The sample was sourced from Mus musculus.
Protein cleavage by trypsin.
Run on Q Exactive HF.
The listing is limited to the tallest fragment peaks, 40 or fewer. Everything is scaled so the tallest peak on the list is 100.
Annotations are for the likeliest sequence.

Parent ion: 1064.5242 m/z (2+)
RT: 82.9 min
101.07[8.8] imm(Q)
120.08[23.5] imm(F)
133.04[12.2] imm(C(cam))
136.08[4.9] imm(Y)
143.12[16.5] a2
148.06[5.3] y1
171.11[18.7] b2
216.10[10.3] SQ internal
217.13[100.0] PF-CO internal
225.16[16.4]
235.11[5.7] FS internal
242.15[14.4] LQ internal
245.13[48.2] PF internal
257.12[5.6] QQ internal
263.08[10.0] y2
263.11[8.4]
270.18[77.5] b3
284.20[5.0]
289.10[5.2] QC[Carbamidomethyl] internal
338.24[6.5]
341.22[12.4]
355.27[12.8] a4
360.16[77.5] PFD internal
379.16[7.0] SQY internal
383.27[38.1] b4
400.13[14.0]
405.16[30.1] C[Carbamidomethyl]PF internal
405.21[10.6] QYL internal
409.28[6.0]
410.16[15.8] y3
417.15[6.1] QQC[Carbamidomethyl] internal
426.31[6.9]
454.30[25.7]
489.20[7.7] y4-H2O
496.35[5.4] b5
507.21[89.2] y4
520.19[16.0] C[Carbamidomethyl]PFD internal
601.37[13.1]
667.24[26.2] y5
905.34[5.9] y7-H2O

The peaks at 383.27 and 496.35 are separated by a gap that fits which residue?
Spacing 113.08 -> leucine or isoleucine (L/I), residue mass 113.08.

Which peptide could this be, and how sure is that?
GLVLIAFSQYLQQC[Carbamidomethyl]PFDE
Reliability: high

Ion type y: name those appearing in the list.
y1, y2, y3, y4 and y5.

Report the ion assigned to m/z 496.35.
At m/z 496.35: b5, corresponding to the first 5 residues (GLVLI), charge 1+.